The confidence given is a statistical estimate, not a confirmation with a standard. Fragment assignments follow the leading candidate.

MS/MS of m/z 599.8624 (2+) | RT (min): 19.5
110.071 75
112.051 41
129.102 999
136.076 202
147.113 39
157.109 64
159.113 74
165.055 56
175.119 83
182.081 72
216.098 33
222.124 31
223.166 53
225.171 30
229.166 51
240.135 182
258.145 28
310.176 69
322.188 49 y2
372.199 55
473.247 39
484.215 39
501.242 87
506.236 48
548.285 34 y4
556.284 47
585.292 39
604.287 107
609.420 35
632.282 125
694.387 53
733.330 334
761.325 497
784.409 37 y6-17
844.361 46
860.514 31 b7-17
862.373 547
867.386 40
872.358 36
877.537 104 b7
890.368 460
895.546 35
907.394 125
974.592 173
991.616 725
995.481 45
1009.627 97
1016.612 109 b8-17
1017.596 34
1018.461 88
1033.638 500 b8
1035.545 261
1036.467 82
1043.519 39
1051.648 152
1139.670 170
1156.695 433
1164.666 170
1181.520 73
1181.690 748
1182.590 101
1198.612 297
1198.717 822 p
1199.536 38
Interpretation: RIKPRPERF - probable, 90%
Calculated mass: 1197.7095 Da
Precursor mass error: +0.7 ppm
Intensity explained: 16%
Bond coverage: 3 of 8
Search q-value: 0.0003
Protein match: RNA polymerase II subunit A C-terminal domain phosphatase SSU72 (SSU72, Q9NP77)
Residues the ladder does not order: R1-R5, P6-E7
Probable second peptide in the scan: SQREMEEKY [z=2] - 182.081 y1 | 216.098 b2 | 310.176 y2 | 372.199 b3 | 501.242 b4 | 632.282 b5 | 761.325 b6 | 890.368 b7 | 1018.461 b8

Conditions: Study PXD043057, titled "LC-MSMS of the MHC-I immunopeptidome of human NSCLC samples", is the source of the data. Taxonomy: Homo sapiens. Experimental condition: material: lung tumor tissue; clinical group: non-small cell lung carcinoma; extract: MHC class I immunoprecipitation (W6/32), eluted peptides. Data were acquired on peptides that had not been treated with a protease. Mass spectrometer: orbitrap.